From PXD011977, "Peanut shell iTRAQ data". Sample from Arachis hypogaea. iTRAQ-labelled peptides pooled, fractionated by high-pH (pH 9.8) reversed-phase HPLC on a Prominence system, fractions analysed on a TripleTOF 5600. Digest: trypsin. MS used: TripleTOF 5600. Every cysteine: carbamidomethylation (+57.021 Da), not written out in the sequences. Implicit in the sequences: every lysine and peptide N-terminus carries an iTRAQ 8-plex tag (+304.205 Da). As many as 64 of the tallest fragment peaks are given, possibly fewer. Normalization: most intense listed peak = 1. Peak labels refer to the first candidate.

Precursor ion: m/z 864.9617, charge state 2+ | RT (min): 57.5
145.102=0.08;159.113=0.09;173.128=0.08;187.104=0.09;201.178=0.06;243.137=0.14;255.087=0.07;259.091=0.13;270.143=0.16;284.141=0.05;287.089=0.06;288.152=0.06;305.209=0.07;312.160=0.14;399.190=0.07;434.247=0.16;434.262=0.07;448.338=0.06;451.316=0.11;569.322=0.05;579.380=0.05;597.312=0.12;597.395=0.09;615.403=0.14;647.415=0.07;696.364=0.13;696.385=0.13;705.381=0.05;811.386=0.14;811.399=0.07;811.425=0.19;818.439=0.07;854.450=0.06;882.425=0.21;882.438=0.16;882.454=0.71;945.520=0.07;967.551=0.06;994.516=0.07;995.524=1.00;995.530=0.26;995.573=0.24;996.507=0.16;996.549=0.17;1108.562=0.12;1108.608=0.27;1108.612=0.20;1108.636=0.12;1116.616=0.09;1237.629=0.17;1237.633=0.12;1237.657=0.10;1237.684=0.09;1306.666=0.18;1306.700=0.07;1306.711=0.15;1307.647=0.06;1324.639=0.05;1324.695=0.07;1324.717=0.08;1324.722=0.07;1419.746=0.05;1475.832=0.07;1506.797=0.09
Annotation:
434.26	b(1) +E
597.31	b(2) +Y
696.39	b(3) +V
811.43	b(4) +D
882.45	b(5) +A
995.53	b(6) +L
1108.61	b(7) +L
1237.66	b(8) +E
1324.70	b(9) +S
187.10	y(2)-H2O
1306.70	b(9)-H2O
1419.75	b(10)-H2O
1506.80	b(11)-H2O
569.32	a(2)
854.45	a(5)
270.14	int SIS-H2O
288.15	int SIS
305.21	cleaved tag
Plausible peptides:
* EYVDALLESISVS	99%
Mods: only the fixed ones
Chemical formula: C70[13C]7H125N16[15N]O27
Monoisotopic mass: 1727.9136 Da
Precursor error: -2.7 ppm
Bond coverage: 9 of 12
Neutral mass: 1727.909 Da
Stretches of unproven order: I10-S13